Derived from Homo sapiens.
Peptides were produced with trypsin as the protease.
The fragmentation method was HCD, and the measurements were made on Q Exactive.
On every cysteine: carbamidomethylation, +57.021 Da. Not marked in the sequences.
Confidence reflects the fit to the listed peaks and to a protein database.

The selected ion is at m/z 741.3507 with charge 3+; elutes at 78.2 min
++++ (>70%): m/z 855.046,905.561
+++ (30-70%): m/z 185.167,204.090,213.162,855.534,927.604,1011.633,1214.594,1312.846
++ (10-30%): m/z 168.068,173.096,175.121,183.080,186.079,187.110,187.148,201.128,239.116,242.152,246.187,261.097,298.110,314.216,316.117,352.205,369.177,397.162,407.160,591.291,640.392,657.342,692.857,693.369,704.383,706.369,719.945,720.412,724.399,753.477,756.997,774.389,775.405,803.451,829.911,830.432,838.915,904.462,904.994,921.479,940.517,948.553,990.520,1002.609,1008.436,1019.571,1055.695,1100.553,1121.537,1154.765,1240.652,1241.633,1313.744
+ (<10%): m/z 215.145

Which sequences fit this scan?
EADVMEYAVNCHVITWER, 99%

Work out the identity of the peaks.
y1 = 175.121 | y4 = 591.291 | y5 = 704.383 | y6 = 803.451 | y7 = 940.517 | y8 = 1100.553 | y9 = 1214.594 | y10++ = 657.342 | y11++ = 692.857 | y12++ = 774.389 | y13++ = 838.915 | b3 = 316.117 | b9 = 1008.436 | y13-H2O++ = 829.911 | b2-H2O = 183.080 | b3-H2O = 298.110 | a2 = 173.096

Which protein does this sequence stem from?
Phosphatidylserine synthase 1 (PTDSS1, P48651), residues 143 to 160.